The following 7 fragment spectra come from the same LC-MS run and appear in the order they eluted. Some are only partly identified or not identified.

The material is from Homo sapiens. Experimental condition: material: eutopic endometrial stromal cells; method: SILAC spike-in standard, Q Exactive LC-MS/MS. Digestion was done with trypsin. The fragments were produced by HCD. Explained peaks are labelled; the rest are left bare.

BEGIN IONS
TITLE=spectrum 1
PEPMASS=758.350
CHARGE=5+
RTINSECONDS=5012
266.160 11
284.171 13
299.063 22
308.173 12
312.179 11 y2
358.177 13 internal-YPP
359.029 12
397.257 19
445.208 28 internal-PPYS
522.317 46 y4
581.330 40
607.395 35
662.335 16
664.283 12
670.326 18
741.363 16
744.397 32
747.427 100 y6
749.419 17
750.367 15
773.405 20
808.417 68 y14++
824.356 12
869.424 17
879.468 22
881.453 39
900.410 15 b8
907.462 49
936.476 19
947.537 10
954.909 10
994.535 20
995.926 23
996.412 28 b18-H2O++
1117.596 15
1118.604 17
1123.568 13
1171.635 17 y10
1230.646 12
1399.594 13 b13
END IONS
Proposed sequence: SSEPVREDSSGMHHEN(+0.98)QTYPPYSPQAQPQPIHR
Conf.: low, 45%
Next best: SSEPVREDSSGMHHENQ(+0.98)TYPPYSPQAQPQPIHR (very low, 30%); SSEPVREDSSGMHHENQTYPPYSPQAQPQPIHR at M+1 (very low, 10%)

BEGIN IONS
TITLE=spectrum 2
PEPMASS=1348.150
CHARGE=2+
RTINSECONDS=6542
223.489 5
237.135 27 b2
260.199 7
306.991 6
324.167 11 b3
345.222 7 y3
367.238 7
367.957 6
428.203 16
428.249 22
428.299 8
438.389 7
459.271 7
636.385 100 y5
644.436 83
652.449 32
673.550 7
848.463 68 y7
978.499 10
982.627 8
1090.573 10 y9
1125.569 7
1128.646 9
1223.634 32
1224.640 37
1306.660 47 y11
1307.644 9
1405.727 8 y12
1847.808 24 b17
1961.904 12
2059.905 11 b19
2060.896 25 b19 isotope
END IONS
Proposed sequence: VHSPSGAVEEC(+57.02)HVSELEPDKYAVR
Conf.: high, 90%
Bond coverage: 8 of 23
Residues whose order the peaks leave open: V1-H2, P4-H12, S14-E15, L16-E17, P18-D19, K20-Y21, A22-R24

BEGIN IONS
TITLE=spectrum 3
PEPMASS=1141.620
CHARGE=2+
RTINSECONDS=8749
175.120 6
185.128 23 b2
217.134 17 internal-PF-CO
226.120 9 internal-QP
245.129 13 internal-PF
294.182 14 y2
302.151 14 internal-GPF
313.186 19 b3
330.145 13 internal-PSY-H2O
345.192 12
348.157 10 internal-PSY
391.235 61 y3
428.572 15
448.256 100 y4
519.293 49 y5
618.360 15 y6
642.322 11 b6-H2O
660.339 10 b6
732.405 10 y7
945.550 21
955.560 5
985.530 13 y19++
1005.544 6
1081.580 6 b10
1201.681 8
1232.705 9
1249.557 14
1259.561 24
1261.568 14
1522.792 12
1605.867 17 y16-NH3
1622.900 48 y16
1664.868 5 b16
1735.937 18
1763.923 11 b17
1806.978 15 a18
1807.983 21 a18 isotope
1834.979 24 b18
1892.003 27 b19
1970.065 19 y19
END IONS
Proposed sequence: IAQPSYPPARPASTLNVAGPFK
Conf.: high, 90%
Bond coverage: 10 of 21
Residues whose order the peaks leave open: I1-A2, P4-Y6, P7-R10, P11-L15, F21-K22

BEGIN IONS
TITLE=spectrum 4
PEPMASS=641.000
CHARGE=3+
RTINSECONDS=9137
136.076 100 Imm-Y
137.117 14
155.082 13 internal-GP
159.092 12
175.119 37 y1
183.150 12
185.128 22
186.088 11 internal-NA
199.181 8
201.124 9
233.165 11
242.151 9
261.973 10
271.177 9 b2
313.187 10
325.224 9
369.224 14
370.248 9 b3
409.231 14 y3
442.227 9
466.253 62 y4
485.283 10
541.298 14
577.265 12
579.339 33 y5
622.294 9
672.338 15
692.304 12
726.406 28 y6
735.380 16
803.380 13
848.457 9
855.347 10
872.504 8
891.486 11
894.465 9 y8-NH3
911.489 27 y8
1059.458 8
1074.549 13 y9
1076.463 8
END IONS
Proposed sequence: (+43.01)-KVVYENAYGQFIGPHR
Conf.: very high, 99%
Bond coverage: 9 of 15
Residues whose order the peaks leave open: K1-V2, Y4-A7, G9-Q10, P14-H15

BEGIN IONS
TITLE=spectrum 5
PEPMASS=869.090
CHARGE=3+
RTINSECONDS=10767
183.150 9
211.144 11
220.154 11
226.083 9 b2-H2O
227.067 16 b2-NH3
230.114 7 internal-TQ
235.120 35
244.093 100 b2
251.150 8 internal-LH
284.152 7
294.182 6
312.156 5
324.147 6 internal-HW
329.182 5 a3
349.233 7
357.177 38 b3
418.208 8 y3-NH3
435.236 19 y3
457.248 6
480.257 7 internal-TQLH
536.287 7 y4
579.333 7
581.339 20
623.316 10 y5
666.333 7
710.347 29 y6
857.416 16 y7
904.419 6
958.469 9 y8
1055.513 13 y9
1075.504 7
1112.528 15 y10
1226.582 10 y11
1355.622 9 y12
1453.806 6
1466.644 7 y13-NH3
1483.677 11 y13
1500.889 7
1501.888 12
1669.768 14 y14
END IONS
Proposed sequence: DQLVTQLHWQENGPTFSSTPYR at M+1
Conf.: moderate, 75%
Next best: DQLVTQ(+0.98)LHWQENGPTFSSTPYR (very low, 10%)

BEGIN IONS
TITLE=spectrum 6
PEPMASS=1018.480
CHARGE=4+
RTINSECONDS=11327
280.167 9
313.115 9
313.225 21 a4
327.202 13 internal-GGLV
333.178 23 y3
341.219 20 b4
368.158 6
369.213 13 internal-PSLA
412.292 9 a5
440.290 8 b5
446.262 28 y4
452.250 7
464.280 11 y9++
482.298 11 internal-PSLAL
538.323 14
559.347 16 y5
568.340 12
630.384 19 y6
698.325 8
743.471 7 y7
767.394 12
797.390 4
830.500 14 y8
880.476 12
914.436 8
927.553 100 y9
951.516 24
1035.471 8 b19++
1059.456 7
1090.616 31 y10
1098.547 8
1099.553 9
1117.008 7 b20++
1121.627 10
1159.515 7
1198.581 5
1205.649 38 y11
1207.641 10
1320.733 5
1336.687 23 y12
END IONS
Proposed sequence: LGGLVQPHDGQC(+57.02)HLNEANEYTASNQMDYPSLALLGEK at M+1
Conf.: low, 40%
Next best: LGGLVQPHDGQC(+57.02)HLNEANEYTASN(+0.98)QMDYPSLALLGEK (very low, 20%); LGGLVQPHDGQC(+57.02)HLNEANEYTASNQ(+0.98)MDYPSLALLGEK (very low, 10%); LGGLVQPHDGQC(+57.02)HLN(+0.98)EANEYTASNQMDYPSLALLGEK (very low, 5%); something unlisted (very low, 25%)

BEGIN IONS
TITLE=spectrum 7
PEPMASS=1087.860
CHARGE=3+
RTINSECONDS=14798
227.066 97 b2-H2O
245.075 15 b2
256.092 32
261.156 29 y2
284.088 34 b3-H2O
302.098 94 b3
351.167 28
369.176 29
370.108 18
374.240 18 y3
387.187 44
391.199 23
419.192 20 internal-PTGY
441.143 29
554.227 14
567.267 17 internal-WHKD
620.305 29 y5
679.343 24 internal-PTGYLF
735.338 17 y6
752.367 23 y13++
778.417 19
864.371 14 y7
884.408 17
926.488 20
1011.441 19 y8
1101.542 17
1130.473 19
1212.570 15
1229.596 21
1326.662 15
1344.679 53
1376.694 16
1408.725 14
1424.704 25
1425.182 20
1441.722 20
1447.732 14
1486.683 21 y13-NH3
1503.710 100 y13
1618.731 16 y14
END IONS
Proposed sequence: EDGLPTGYLFVWHKDPPANLFEDMDLNK
Conf.: high, 90%
Bond coverage: 10 of 27
Residues whose order the peaks leave open: E1-D2, L4-K14, P16-L20, M24-D25, N27-K28